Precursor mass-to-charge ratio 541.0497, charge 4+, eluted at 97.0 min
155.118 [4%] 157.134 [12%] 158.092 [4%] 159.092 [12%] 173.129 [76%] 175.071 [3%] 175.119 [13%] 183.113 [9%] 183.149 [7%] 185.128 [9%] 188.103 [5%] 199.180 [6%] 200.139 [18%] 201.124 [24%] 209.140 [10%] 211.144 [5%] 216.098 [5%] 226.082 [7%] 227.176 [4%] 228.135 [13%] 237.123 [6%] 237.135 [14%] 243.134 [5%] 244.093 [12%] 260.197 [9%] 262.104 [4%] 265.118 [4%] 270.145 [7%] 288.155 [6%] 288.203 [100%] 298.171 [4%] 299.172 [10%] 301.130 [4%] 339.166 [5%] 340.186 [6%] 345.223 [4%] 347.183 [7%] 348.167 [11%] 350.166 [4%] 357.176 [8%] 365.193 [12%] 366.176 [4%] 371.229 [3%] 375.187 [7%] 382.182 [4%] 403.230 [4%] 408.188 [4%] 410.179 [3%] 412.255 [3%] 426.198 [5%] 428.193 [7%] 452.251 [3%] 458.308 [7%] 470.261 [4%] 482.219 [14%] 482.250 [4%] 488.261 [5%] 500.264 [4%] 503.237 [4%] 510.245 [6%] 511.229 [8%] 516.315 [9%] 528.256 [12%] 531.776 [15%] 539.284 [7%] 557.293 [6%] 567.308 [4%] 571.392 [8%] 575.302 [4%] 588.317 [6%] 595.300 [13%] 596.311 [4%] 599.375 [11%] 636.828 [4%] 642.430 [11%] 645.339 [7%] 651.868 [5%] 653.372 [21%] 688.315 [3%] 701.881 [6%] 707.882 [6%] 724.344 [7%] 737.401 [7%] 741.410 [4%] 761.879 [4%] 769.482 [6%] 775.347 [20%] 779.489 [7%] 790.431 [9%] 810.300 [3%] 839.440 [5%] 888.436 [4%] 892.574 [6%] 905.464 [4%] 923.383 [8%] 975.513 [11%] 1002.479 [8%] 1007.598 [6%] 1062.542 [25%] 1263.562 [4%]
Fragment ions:
mz,ion
157.134,internal IA-CO
158.092,y_1-NH3+
173.129,a_2+
175.071,internal SS
175.119,y_1+
183.113,b_2-H2O+
185.128,internal IA
199.180,internal LI-CO
200.139,internal IN-CO
201.124,b_2+
227.176,internal LI
228.135,internal IN
244.093,internal SSS-H2O
262.104,internal SSS
270.145,b_3-H2O+
288.155,b_3+
288.203,y_2+
299.172,internal AIN
357.176,b_4-H2O+
366.176,internal HLD
375.187,b_4+
403.230,y_3+
412.255,internal IAIN
488.261,y_9++
503.237,internal HHLD
516.315,y_4+
531.776,y_10++
557.293,b_6-H2O+
575.302,b_6+
588.317,y_11++
636.828,y_12-NH3++
645.339,y_12++
653.372,y_5+
701.881,y_13++
737.401,y_14++
741.410,b_8-H2O+
790.431,y_6+
975.513,y_9+
1062.542,y_10+
Leading candidate: SLSSSLIAINISGGAHHLDLR (very high, 99%)
Molecular formula: C93H157N29O30; Monoisotopic mass: 2160.1651 Da; Backbone bonds with an ion: 16 of 20; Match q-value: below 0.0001; Observed mass: 2160.170 Da; Stretches of unproven order: S1-L2, S5-L6, G13-A15

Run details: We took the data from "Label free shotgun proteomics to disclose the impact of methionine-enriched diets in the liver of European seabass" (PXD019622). Organism(s): Dicentrarchus labrax. Sample details: material: liver; time: 85 days of feeding. Cleavage enzyme: trypsin. Instrument of acquisition: Q Exactive.